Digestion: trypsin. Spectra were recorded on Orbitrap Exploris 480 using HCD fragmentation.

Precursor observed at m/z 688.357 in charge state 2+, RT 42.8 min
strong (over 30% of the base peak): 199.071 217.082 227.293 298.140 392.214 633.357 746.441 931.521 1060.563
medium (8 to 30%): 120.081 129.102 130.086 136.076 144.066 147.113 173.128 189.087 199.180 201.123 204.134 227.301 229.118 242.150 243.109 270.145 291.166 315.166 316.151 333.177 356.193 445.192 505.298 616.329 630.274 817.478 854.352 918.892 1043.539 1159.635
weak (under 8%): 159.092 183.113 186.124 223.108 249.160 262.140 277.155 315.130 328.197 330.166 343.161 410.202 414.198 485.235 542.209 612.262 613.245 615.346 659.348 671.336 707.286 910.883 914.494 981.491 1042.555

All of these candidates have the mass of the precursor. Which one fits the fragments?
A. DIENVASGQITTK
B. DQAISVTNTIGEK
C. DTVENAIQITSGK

Candidate C: DTVENAIQITSGK.

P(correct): 99%
Assignments:
y1 147.113
y2 204.134
y3 291.166
y4 392.214
y5 505.298
y6 633.357
y7 746.441
y8 817.478
y9 931.521
y10 1060.563
y11 1159.635
b2 217.082
b3 316.151
b4 445.192
b6 630.274
y1-18 129.102
y1-17 130.086
y2-18 186.124
y6-18 615.346
y6-17 616.329
y9-17 914.494
y10-18 1042.555
y10-17 1043.539
b2-18 199.071
b3-18 298.140
b5-17 542.209
b6-18 612.262
b6-17 613.245
a2 189.087
internal TV-28 173.128
internal TV-18 183.113
internal TV 201.123
internal VE 229.118
internal IQ 242.150
internal ENA 315.130
internal TVE 330.166
internal VEN 343.161
internal VENA 414.198